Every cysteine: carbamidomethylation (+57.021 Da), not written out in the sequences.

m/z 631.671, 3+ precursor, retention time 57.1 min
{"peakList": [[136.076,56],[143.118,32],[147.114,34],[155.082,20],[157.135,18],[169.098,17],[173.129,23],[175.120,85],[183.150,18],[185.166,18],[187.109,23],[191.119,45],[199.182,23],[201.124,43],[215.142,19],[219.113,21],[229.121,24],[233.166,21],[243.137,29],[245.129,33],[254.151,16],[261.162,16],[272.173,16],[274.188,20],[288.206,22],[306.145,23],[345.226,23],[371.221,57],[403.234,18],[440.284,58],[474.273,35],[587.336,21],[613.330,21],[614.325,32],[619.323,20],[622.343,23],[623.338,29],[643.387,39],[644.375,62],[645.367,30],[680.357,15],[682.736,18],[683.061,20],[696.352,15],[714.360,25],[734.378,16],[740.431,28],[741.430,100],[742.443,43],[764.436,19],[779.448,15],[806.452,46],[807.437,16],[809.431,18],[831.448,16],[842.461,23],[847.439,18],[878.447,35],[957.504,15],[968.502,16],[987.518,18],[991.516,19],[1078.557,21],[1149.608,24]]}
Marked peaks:
175.120: y1
345.226: y3
474.273: y4
644.375: y6
741.430: y7
371.221: y7++
842.461: y8
957.504: y9
219.113: b2
229.121: y4-NH3++
619.323: b6-H2O
847.439: b8-H2O
191.119: a2
306.145: internal FTG
Leading candidate: AFTGFIVEADTPGIQ(+0.98)IGR
Certainty: 0.90
Modified residues: deamidation on Q15
Share of listed intensity explained: 31%
Bonds covered: 8 of 17
Source protein: Medium-chain specific acyl-CoA dehydrogenase, mitochondrial (ACADM, P11310)
Residues: 218-235
Species: Homo sapiens
Measured neutral mass: 1891.991 Da
Order not fixed by the main ion series: A1-F2, T3-A9, G13-I14, I16-G17

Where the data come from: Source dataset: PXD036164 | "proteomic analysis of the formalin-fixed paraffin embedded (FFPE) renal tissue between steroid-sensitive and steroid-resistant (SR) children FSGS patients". The analysed material came from Homo sapiens. Peptides were produced with trypsin as the protease. Instrument: Q Exactive HF (fragmentation by HCD).